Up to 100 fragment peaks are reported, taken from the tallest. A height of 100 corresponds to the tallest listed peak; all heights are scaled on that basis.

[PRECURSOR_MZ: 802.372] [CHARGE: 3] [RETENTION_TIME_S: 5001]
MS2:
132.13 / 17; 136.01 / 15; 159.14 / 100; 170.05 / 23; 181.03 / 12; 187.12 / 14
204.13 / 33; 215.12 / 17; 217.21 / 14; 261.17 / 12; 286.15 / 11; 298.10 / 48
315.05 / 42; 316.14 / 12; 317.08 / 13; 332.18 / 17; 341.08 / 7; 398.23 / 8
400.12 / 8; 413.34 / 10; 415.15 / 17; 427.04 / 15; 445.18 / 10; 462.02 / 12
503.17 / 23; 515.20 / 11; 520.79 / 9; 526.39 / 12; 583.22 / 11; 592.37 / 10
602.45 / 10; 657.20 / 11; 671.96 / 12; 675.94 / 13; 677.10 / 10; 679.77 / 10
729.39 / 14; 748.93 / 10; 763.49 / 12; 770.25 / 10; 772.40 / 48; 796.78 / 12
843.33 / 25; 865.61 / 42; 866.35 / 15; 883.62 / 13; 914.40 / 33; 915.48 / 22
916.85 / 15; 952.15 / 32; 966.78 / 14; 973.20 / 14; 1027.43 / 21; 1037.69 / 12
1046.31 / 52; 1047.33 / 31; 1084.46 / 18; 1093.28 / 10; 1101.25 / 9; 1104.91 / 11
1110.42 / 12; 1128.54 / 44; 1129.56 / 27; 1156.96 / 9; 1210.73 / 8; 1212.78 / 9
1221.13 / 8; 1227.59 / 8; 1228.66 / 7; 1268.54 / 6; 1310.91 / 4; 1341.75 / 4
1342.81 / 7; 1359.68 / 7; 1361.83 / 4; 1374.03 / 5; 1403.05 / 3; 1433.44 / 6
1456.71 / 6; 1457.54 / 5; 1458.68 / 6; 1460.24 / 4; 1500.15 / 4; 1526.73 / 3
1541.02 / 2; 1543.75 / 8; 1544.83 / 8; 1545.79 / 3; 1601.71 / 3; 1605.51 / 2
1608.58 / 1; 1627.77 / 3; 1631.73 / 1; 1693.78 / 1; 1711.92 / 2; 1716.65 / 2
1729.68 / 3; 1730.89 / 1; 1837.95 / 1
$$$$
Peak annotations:
W immonium: 159.14
y19^2: 1046.31
b2-NH3: 298.10
y15^2: 772.40
y11: 1128.54
y16^2: 865.61
b2: 315.05
y9: 914.40
y2: 204.13
y11+i: 1129.56
y8: 843.33
y9+i: 915.48
y10: 1027.43
y4: 332.18
b16^2: 973.20
y2-NH3: 187.12
y7: 729.39
y13^2: 671.96
b17^2: 1037.69
y15-H2O^2: 763.49
y3: 261.17
y15^3: 515.20
y6: 592.37
b3-NH3: 445.18
y15: 1543.75
y12: 1227.59
y15+i: 1544.83
y13: 1342.81
y12+i: 1228.66
y14: 1456.71
y14+i: 1457.54
y16: 1729.68
y15-NH3: 1526.73
Interpretation: WQFDVWSNDVTLANHMEAGGK
Match probability: 99%
Not ruled out: none
PTMs: none | Calculated monoisotopic mass: 2404.0906 Da | Cleavages seen: 16 of 20 | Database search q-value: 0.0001 | Source protein: Adenylate cyclase type 5 (Adcy5, P84309) | Order not shown by the fragments: W1-Q2, F3-V5, G20-K21

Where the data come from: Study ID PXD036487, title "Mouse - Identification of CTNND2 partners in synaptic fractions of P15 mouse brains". Organism(s): Mus musculus. Brain subcellular fractionation gave CHAPS-solubilised synaptic membranes; co-IP used anti-CTNND2 or IgG cross-linked to protein G magnetic beads; on-bead trypsin/LysC digestion; C18 StageTip desalting; LC-MS/MS on an Orbitrap Fusion. Recorded for this sample: strain: Swiss; material: brain synaptic membrane fraction; time: postnatal day 15. Proteolytic enzyme: trypsin. MS instrument: Orbitrap Fusion | fragmentation: HCD. Fragment m/z values are accurate only to about 0.5.